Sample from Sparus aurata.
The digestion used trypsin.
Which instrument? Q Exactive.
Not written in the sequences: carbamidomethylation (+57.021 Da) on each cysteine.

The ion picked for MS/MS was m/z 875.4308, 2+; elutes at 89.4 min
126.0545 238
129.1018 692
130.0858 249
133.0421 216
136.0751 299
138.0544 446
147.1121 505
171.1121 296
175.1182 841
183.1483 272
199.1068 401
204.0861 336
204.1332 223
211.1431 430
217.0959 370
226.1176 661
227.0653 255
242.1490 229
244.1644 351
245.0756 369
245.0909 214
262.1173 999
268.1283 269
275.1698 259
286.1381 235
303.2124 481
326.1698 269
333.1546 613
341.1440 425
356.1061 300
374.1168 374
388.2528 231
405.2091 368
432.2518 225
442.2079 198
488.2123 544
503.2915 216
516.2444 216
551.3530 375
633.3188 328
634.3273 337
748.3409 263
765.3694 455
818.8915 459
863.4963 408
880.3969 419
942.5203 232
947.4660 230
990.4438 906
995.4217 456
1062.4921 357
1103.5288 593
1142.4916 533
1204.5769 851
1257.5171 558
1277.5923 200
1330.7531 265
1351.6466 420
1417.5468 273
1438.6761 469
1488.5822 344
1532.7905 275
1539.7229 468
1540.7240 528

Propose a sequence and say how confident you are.
IPTSFTLNQDEVTER
Match probability: 0.90

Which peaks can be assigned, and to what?
ion	m/z
y1	175.12
a2	183.15
b2	211.14
int. PTS-18	268.13
int. PTS	286.14
y3	405.21
y5	633.32
y6	748.34
y14^2+	818.89
y8	990.44
y9	1103.53
y10	1204.58
y11	1351.65
y12	1438.68
y13	1539.72
y13 iso1	1540.72
Likely interfering peptide: FNACDFDDMMAEKR, charge 2, m/z 875.36; its peaks: b2 262.12, y2 303.21, b3 333.15, y3 432.25, y4 503.29, y5 634.33, y6 765.37, y7 880.40, y8 995.42, y9 1142.49, y10 1257.52, y11 1417.55, y12 1488.58